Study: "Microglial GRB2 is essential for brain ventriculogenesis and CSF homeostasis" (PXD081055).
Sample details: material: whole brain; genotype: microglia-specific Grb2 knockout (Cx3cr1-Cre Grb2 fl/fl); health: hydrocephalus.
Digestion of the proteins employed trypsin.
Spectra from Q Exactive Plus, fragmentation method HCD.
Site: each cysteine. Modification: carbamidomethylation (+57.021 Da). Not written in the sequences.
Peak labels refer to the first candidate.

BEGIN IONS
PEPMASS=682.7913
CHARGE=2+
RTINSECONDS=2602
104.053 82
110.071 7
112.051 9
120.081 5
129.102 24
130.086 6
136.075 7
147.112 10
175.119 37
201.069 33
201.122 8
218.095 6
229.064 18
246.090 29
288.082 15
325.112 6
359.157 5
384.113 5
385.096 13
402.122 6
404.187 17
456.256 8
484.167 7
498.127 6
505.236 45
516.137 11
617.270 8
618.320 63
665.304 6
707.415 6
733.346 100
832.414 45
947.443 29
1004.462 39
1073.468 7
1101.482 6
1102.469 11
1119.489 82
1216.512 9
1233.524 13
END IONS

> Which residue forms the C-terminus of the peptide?
R, that is, arginine.

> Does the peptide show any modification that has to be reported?
Yes. Modification(s): deamidation on N3.

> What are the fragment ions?
y1+ (175.119) | y3+ (404.187) | y4+ (505.236) | y5+ (618.320) | y6+ (733.346) | y7+ (832.414) | y8+ (947.443) | y9+ (1004.462) | y10+ (1119.489) | y11+ (1233.524) | y11++ (617.270) | b2+ (246.090) | y10-H2O+ (1101.482) | y10-NH3+ (1102.469) | y11-NH3+ (1216.512) | b2-NH3+ (229.064) | b5-NH3+ (516.137) | a2+ (218.095) | internal N(deam)GD (288.082) | internal NN(deam)GD (402.122) | imm(M) (104.053)

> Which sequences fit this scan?
MNN(deam)GDVDLTNDR
ID confidence: 99%
Also possible: none close